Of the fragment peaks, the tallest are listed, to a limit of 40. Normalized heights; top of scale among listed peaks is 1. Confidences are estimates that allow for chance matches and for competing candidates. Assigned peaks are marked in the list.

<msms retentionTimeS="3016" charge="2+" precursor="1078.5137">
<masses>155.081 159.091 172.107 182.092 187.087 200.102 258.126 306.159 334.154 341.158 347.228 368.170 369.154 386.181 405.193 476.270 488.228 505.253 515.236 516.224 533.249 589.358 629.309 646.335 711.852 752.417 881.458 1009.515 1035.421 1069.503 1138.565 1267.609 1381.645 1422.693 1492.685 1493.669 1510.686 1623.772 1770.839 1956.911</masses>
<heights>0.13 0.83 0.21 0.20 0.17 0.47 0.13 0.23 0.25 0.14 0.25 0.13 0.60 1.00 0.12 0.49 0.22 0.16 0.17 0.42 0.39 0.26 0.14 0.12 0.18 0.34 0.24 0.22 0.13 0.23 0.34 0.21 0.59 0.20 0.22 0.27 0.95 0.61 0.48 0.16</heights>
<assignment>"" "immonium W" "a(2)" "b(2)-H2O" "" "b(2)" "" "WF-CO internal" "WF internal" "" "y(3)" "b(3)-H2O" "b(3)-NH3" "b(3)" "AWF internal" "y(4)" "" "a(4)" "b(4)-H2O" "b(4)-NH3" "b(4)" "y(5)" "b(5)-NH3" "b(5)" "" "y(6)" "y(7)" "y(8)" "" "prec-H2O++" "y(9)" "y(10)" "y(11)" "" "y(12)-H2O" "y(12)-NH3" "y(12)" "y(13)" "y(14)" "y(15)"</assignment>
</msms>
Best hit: QAWFIENEEQEYIETVK (very high, 99%)
Formula: C98H142N22O33
Calculated mass: 2155.0110 Da
Precursor mass error: +0.9 ppm
Explained intensity: 90%
Bonds covered: 13 of 16
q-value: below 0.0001

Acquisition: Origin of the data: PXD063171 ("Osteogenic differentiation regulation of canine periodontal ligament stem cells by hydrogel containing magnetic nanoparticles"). Taxon: Canis lupus lupus. Recorded for this sample: material: periodontal ligament stem cells. The protease used was trypsin. Instrument used: Q Exactive.